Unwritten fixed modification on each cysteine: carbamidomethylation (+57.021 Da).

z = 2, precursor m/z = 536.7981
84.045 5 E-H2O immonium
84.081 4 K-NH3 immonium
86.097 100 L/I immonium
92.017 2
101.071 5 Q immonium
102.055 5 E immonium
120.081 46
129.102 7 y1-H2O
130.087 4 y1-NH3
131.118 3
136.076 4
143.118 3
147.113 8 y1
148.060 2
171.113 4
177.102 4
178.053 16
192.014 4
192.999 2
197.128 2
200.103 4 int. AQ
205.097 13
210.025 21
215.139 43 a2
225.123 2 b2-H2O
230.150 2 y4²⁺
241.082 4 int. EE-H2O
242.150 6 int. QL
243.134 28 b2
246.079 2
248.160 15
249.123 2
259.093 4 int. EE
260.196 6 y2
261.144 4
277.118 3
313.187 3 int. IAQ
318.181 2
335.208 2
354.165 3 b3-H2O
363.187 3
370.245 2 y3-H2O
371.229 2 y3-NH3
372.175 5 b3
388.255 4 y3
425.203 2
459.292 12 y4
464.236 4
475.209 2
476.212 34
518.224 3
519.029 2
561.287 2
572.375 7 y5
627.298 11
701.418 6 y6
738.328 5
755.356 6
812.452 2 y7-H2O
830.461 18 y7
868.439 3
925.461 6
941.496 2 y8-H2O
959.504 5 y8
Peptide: LEEEIAQLK - near certain
Elemental formula: C47H81N11O17; Share of listed intensity explained: 56%; Backbone bonds with an ion: 8 of 8; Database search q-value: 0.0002; From protein: FERM domain-containing protein (PLOB_00032309, A0ABN8NYM4); Position in protein: 338-346; Protein's organism: Porites lobata; Precursor neutral mass: 1071.582 Da

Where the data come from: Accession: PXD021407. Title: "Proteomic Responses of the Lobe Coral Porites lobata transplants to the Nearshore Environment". The material is from Porites lobata. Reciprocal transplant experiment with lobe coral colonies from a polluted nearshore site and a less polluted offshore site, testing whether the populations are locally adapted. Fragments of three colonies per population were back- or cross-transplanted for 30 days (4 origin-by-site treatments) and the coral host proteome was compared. Recorded for this sample: material: coral fragment; extract: host S9 post-mitochondrial protein fraction, tryptic digest. Protein digestion was performed with trypsin. Tandem mass spectra were obtained on Q Exactive by means of HCD fragmentation.